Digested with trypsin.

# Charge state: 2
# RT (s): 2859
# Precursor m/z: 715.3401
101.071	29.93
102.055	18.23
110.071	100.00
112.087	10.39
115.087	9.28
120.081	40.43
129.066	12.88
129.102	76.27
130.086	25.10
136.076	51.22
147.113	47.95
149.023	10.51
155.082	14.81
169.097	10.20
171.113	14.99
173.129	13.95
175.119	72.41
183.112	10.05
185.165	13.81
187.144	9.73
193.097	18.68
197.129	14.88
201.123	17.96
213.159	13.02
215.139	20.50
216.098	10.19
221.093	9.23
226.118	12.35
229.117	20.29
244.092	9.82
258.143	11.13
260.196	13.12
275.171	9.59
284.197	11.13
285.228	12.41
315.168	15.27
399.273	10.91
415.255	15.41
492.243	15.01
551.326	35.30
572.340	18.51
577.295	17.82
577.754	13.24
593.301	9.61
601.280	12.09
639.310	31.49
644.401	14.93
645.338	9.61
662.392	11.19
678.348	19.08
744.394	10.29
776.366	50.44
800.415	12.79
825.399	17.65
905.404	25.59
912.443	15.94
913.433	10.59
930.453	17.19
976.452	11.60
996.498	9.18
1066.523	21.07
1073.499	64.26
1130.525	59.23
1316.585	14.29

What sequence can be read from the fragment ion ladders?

The precursor at m/z 715.3401, charge 2+, has a neutral mass of 1428.666 Da.

y ladder from the C-terminus, baseline water + proton = 19.018:
y1 175.119: +156.101 = R
y? 492.243: +317.124 = a mass that would fit M + W
y? 639.310: +147.067 = F
y? 776.366: +137.056 = H
y? 905.404: +129.038 = E
y? 976.452: +71.048 = A
y? 1073.499: +97.047 = P
y? 1130.525: +57.026 = G
y? 1316.585: +186.060 = a mass that would fit W, or A + D, or E + G
What is left from the last y ion to MH+: 113.09 = L/I

The steps fix L{186.060}GPAEHF{317.124}R, where a mass stands for residues that they leave open. Any L could be I.

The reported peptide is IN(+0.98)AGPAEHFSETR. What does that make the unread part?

186.060 Da is N(+0.98)A, whose residues add up to 186.064.
317.124 Da is SET, whose residues add up to 317.122.
Its calculated mass is 1428.663 Da, and the precursor gives 1428.666.

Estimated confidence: near certain
Peak labels:
102.055: imm(E)
110.071: imm(H)
112.087: imm(R-NH3)
120.081: imm(F)
175.119: y1+
201.123: a2+
226.118: int. AGP
229.117: b2+
244.092: int. N(+0.98)AG
492.243: y4+
577.754: b11++
601.280: y11++
639.310: y5+
776.366: y6+
905.404: y7+
976.452: y8+
1073.499: y9+
1130.525: y10+
1316.585: y12+